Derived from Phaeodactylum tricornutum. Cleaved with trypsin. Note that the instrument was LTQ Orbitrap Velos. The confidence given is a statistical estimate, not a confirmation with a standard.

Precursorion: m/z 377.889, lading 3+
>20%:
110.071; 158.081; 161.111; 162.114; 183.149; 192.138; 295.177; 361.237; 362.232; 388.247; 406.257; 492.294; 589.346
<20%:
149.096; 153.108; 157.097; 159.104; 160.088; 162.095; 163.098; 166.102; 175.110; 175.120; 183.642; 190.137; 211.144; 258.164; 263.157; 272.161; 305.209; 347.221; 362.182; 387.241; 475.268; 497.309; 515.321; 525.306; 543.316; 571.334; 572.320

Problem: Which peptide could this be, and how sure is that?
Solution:
#1 (itraq8)-THPLGFR, probability 95%

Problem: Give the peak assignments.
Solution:
175.120 → y1
492.294 → y4
589.346 → y5
295.177 → y5^2
406.257 → b1
543.316 → b2
272.161 → b2^2
362.182 → y3-17
475.268 → y4-17
572.320 → y5-17
525.306 → b2-18
263.157 → b2-18^2
515.321 → a2
183.149 → int. PL-28
211.144 → int. PL
110.071 → immonium H

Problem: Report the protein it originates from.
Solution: Small ribosomal subunit protein uS3c (rps3, A0T0I5), residues 5 to 11.

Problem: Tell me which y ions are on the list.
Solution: y1, y4 and y5.